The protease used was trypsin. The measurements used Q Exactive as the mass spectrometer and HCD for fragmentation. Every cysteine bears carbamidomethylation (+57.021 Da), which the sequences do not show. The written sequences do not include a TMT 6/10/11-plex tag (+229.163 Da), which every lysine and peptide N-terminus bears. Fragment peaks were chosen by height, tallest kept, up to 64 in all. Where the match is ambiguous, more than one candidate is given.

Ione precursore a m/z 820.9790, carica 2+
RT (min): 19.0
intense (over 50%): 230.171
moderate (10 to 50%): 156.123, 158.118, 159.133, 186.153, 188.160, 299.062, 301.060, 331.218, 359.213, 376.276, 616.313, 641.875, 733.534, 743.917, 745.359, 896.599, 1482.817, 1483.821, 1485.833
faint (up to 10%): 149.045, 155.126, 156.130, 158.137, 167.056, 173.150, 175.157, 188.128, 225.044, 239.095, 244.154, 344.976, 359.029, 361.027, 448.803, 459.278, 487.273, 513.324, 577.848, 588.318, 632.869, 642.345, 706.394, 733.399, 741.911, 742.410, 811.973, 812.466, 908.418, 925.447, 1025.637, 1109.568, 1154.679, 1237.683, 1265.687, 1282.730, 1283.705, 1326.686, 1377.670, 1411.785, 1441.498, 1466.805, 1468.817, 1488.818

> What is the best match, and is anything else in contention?
* EQEEYKK	99%

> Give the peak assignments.
intact tag	230.171
a1	331.218
b1	359.213
y1	376.276
a2	459.278
b2	487.273
y4(2+)	513.324
y5(2+)	577.848
a3	588.318
b3	616.313
y6-18(2+)	632.869
y6(2+)	641.875
y2	733.534
b4	745.359
precursor-18(2+)	811.973
precursor-17(2+)	812.466
y3	896.599
b5	908.418
y4	1025.637
y5	1154.679
a6	1237.683
b6	1265.687
y6	1282.730

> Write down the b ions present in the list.
b1, b2, b3, b4, b5 and b6.

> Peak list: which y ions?
y1, y2, y3, y4, y5 and y6.

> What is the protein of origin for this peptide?
Myosin-2 (Myh2, G3UW82), residues 500 to 506; the same sequence is also encoded elsewhere (other genes: 7).